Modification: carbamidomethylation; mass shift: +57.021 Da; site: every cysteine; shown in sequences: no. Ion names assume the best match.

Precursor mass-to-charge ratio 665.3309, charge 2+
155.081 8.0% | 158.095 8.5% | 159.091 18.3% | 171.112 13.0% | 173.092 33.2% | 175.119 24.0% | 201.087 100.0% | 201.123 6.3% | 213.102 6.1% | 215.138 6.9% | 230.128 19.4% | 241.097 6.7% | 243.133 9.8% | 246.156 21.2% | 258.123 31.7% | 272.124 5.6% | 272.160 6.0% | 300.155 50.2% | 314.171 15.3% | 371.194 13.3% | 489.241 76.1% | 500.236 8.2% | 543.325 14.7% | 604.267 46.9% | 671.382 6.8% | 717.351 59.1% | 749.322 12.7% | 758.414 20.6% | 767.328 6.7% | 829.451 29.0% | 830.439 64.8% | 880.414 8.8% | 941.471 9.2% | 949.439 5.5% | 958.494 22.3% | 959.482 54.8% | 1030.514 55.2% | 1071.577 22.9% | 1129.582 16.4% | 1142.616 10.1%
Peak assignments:
175.12 y1
489.24 y4
604.27 y5
717.35 y6
830.44 y7
959.48 y8
1030.51 y9
1129.58 y10
201.09 b2
300.16 b3
371.19 b4
500.24 b5
941.47 y8-H2O
173.09 a2
272.16 a3
171.11 internal VA
215.14 internal EL-CO
243.13 internal EL
314.17 internal AEL
Leading candidate: AEVAELLDGQER
Reliability: weak, 45%
Also possible: AEVAELIDGQER - weak, 45%
Mass alone cannot separate the I and L versions.
Probable co-eluting peptide: WALEASQGPITR (2+, m/z 664.85): b2 258.12, y5 543.33, y6 671.38, y7 758.41, y8 829.45, y9 958.49, y10 1071.58, y11 1142.62

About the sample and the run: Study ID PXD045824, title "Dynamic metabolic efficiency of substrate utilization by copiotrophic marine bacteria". Species in the dataset: Alteromonas macleodii and Ruegeria pomeroyi DSS-3. The sample: strain: DSS-3; material: cells; medium: acetate. Protease: trypsin. MS/MS acquired on Orbitrap Fusion.